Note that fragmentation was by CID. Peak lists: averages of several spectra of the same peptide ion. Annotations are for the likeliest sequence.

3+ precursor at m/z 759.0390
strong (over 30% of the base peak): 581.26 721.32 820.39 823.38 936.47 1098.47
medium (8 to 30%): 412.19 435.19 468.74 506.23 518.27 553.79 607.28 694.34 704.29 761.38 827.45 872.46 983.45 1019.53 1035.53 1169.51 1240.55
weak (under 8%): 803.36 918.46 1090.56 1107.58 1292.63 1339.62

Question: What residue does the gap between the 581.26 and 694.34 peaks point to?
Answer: Difference 113.08, in line with leucine or isoleucine (L/I) (residue mass 113.08).

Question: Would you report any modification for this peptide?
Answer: No, nothing to report.

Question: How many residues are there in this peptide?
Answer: 21 residues.

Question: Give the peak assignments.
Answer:
mz,ion
435.19,y3 +MER
506.23,y4 +A
607.28,y5 +T
721.32,y6 +N
820.39,y7 +V
983.45,y8 +Y
1098.47,y9 +D
1169.51,y10 +A
1240.55,y11 +A
1339.62,y12 +V
581.26,b6
694.34,b7 +I
823.38,b8 +E
412.19,b8^2
936.47,b9 +L
468.74,b9^2
1035.53,b10 +V
518.27,b10^2
553.79,b11^2 +A
1292.63,b13 +AD
704.29,y6-17
803.36,y7-17
918.46,b9-18

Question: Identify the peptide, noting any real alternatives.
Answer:
1) HGVTADIELVAADYVNTAMER: 99%

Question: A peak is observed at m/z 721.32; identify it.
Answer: That peak, m/z 721.32, is y6: the last 6 residues (NTAMER), charge 1+.

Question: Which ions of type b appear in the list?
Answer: b6, b7, b8, b9, b10, b11 and b13.

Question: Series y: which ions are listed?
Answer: y3, y4, y5, y6, y7, y8, y9, y10, y11 and y12.